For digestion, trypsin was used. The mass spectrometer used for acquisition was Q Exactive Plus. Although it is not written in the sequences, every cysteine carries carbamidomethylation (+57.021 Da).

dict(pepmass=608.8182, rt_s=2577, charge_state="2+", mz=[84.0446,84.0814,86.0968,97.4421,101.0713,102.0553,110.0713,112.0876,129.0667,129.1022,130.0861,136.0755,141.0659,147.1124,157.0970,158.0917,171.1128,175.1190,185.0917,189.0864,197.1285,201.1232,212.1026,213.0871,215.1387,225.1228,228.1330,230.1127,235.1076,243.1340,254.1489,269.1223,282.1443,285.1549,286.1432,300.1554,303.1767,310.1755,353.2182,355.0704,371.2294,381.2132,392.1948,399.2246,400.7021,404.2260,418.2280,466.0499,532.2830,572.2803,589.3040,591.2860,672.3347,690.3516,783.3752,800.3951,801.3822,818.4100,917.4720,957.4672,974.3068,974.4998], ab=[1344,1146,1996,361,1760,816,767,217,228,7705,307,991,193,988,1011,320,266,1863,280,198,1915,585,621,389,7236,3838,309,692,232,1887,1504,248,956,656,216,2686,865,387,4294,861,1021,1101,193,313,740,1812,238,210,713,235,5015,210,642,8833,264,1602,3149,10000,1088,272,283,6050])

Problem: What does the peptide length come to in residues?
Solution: Its length is 11 residues.

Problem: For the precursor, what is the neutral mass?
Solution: From (m/z − 1.00728) × 2 we get 1215.622 Da.

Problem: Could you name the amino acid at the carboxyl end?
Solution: R (arginine).

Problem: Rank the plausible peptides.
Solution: ELGVQTGQTQR, probability 99%

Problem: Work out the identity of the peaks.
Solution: 175.1190 -> y(1); 303.1767 -> y(2); 404.2260 -> y(3); 532.2830 -> y(4); 589.3040 -> y(5); 690.3516 -> y(6); 818.4100 -> y(7); 917.4720 -> y(8); 974.4998 -> y(9); 243.1340 -> b(2); 300.1554 -> b(3); 399.2246 -> b(4); 158.0917 -> y(1)-17; 572.2803 -> y(5)-17; 672.3347 -> y(6)-18; 800.3951 -> y(7)-18; 801.3822 -> y(7)-17; 400.7021 -> y(7)-18^2; 957.4672 -> y(9)-17; 225.1228 -> b(2)-18; 282.1443 -> b(3)-18; 381.2132 -> b(4)-18; 102.0553 -> a(1); 215.1387 -> a(2); 371.2294 -> a(4); 129.1022 -> internal GV-28; 157.0970 -> internal GV; 171.1128 -> internal LG; 212.1026 -> internal QT-18; 228.1330 -> internal VQ; 230.1127 -> internal QT; 285.1549 -> internal GVQ; 84.0446 -> imm E-18; 86.0968 -> imm L/I; 101.0713 -> imm Q; 112.0876 -> imm R-17

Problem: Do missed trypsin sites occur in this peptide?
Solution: None present.

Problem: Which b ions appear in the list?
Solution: b2, b3 and b4.